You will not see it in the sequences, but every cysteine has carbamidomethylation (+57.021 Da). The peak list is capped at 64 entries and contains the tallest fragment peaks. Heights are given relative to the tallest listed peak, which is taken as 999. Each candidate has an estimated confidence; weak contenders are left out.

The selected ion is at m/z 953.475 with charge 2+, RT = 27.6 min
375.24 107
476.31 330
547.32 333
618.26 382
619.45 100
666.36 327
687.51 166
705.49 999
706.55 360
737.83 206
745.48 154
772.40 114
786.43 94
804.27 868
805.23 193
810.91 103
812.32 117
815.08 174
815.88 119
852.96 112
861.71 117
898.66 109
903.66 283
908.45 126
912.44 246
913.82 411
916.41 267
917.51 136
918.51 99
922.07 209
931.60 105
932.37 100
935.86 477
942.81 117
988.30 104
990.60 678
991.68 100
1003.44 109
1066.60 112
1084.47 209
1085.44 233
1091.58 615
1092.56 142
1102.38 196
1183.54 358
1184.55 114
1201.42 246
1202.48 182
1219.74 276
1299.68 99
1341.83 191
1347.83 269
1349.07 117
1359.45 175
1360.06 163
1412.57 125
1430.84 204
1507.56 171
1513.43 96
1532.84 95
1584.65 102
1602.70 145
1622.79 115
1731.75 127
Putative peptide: ALVDCGAQTSVVSAATAER
Reliability: 99%
Elemental formula: C77H132N24O30S
Calculated monoisotopic mass: 1904.9262 Da
Intensity explained: 64%
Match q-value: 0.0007
Residues whose order the peaks leave open: A1-L2, G6-A7
Peak identities:
- 705.49: y7
- 804.27: y8
- 990.60: y10
- 1091.58: y11
- 618.26: y6
- 706.55: y7 M+1
- 1183.54: b12-H2O
- 547.32: y5
- 476.31: y4
- 903.66: y9
- 1219.74: y12
- 1347.83: y14
- 916.41: b9
- 1085.44: b11-NH3
- 1084.47: b11-H2O
- 1430.84: b15
- 1102.38: b11
- 805.23: y8 M+1
- 1341.83: b14-H2O
- 1507.56: y15
- 687.51: b7 or y7-H2O
- 1602.70: b17
- 1092.56: y11 M+1
- 917.51: b9 M+1
- 1731.75: b18
- 861.71: y17(2+)
- 1622.79: y16
- 1184.55: b12-H2O M+1
- 1003.44: b10
- 375.24: y3
- 619.45: y6 M+1
- 991.68: y10 M+1
- 786.43: y8-H2O

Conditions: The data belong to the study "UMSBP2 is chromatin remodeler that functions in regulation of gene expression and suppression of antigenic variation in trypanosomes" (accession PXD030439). Source organism: Trypanosoma brucei. The sample: material: cell lysate; treatment: affinity pull-down with TbUMSBP2 bait; extract: high-salt eluate, SDS-PAGE gel band, tryptic digest. The protease here was trypsin. Mass spectrometer: LTQ Orbitrap. Fragmentation method: CID. Fragment masses are of low resolution, good to about 0.5 m/z.